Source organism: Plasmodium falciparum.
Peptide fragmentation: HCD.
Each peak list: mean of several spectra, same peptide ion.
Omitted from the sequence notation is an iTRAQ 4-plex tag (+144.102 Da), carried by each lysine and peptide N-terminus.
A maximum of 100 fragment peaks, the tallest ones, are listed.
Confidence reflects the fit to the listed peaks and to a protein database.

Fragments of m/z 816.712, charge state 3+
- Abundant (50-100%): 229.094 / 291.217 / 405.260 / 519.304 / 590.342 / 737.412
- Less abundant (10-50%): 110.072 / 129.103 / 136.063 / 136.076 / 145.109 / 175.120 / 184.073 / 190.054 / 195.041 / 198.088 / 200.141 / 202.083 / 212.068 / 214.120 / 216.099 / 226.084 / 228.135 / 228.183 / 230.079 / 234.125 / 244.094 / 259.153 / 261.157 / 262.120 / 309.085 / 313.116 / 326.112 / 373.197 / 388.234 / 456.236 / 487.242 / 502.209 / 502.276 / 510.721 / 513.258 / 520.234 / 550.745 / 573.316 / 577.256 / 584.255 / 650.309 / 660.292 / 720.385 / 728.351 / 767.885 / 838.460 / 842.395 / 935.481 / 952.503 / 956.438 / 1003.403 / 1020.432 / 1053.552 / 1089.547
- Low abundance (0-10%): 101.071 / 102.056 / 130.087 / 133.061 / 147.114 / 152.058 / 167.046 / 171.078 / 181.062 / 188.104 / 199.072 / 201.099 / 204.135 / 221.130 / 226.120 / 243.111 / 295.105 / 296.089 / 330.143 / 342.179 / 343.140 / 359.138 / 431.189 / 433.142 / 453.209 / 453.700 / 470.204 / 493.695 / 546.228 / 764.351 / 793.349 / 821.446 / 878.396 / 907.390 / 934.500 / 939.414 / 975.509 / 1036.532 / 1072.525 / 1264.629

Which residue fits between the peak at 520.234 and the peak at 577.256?
Measured gap 57.022 versus residue mass 57.021: a match to glycine (G).

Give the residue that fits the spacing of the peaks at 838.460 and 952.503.
Between the peaks lies a gap of 114.043, matching asparagine (N), for which the residue mass is 114.043.

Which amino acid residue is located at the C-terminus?
The residue is lysine (K).

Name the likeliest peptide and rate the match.
NNM[Oxidation]GTNNNFNNTNTFANNK
Reliability: confident, 99%
Runners-up: nothing close

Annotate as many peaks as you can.
145.109 (tag ion); 188.104 (int(TN-CO)); 198.088 (int(TN-H2O)); 201.099 (int(NN-CO)); 216.099 (int(TN)); 229.094 (int(NN)); 234.125 (int(NF-CO)); 259.153 (b1); 262.120 (int(NF)); 291.217 (y1); 330.143 (int(TNN)); 343.140 (int(NNN)); 373.197 (b2); 388.234 (y2-NH3); 405.260 (y2); 431.189 (int(NTNT)); 456.236 (b3-CH4SO); 502.276 (y3-NH3); 513.258 (b4-CH4SO); 519.304 (y3); 520.234 (b3); 573.316 (y4-NH3); 577.256 (b4); 590.342 (y4); 660.292 (b5-H2O); 720.385 (y5-NH3); 728.351 (b6-CH4SO); 737.412 (y5); 838.460 (y6); 842.395 (b7-CH4SO); 934.500 (y7-H2O); 935.481 (y7-NH3); 952.503 (y7); 956.438 (y16-NH3++); 1003.403 (b8-NH3); 1020.432 (b8); 1036.532 (y8-NH3); 1053.552 (y8)

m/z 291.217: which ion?
m/z 291.217: y1, the last residue (K), charge 1+.